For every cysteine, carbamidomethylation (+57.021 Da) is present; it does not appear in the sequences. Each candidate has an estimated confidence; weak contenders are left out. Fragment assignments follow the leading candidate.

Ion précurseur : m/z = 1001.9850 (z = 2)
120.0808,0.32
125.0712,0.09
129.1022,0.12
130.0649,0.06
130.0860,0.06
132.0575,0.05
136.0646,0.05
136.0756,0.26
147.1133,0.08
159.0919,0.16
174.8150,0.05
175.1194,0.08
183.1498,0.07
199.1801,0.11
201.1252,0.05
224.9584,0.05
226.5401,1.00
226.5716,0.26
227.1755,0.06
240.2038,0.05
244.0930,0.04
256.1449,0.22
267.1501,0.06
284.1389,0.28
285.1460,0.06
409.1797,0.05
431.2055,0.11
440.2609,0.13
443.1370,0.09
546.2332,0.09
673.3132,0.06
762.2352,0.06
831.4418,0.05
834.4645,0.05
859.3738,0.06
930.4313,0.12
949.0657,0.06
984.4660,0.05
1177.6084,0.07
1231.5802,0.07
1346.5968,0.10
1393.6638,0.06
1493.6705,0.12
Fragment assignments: immonium F = 120.08, y_1-18 = 129.10, y_1-17 = 130.09, immonium Y = 136.08, y_1 = 147.11, immonium W = 159.09, a_2 = 199.18, b_2 = 227.18, internal-PWF = 431.21, internal-PWFD = 546.23, y_5 = 673.31, y_7 = 859.37, y_8 = 930.43, y_11 = 1231.58, y_12 = 1346.60, y_13 = 1493.67
Likeliest peptide: LLPWFDGMLAADEAYYK
Confidence in the match: near certain, 99%
Lower-ranked matches: none found
Modified residues: none | Formula: C96H135N19O26S | Calculated monoisotopic mass: 2001.9546 Da | Error: +0.4 ppm | Share of listed intensity explained: 37% | Bonds covered: 8 of 16 | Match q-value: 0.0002 | From protein: Fructose-bisphosphate aldolase (FOMPIDRAFT_1050906, S8FLI7) | Position in protein: 114-130 | Precursor neutral mass: 2001.955 Da

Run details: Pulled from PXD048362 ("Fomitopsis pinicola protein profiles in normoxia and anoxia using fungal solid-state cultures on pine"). Derived from Fomitopsis pinicola. Digestion was done with trypsin. The data come from Orbitrap Exploris 480.